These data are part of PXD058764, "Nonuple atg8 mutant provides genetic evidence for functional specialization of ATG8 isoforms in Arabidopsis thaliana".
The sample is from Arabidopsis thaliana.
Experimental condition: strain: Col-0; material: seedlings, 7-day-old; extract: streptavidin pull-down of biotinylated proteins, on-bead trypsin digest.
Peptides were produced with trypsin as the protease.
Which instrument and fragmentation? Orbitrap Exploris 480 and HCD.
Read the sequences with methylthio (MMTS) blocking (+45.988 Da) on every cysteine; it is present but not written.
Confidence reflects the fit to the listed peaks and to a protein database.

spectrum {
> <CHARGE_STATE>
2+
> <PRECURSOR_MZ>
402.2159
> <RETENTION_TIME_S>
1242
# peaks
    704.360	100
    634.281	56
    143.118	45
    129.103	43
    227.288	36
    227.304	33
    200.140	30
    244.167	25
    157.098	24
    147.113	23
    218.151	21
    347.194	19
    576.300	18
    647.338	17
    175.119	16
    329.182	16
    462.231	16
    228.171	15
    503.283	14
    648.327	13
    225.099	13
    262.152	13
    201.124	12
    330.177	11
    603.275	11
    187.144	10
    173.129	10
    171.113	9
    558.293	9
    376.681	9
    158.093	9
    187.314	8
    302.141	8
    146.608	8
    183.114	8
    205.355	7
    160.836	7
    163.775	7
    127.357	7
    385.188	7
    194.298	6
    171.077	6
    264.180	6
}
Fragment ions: 129.103 a2, 147.113 y1, 157.098 b2, 200.140 y2-H2O, 201.124 y2-NH3, 218.151 y2, 329.182 y3-H2O, 347.194 y3, 503.283 y5, 647.338 y7, 704.360 y8
Ranked matches:
#1 VGGSGVEAK (0.99)
Mods: none
Elemental formula: C33H58N10O13
Calculated mass: 802.4185 Da
Explained intensity: 41%
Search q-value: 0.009
Observed mass: 802.417 Da
Residues whose order the peaks leave open: G3-S4, G5-V6